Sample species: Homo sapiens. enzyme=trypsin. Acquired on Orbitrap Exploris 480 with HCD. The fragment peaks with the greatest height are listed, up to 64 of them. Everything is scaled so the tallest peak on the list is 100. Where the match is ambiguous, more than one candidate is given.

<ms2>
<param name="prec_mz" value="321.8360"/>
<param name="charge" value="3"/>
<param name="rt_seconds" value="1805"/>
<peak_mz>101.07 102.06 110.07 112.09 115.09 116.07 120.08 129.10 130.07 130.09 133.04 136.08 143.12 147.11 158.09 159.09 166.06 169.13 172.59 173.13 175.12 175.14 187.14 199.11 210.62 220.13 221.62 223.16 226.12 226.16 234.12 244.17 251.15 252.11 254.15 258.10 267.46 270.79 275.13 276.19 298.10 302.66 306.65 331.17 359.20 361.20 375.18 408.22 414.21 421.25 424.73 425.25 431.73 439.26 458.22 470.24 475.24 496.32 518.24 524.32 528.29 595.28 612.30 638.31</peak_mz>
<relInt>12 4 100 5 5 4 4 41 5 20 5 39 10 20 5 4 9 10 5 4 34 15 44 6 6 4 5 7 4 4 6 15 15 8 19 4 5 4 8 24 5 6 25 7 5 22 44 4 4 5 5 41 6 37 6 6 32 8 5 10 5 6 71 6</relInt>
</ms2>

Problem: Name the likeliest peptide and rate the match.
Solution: TLHHNWR
Match confidence: confident
Not ruled out: n/a

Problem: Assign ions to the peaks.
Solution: Imm-H = 110.07; Imm-R-NH3 = 112.09; y1-NH3 = 158.09; Imm-W = 159.09; y2-NH3(2+) = 172.59; y1 = 175.12; a2 = 187.14; internal LH-CO = 223.16; internal LH = 251.15; internal HN = 252.11; internal HH = 275.13; y4(2+) = 306.65; y2 = 361.20; y5(2+) = 375.18; y6(2+) = 431.73; y3-NH3 = 458.22; y3 = 475.24; y4-NH3 = 595.28; y4 = 612.30

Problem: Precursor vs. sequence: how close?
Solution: theoretical_mz=321.8351; error=+2.8 ppm.

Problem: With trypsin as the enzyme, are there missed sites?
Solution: Count: 0.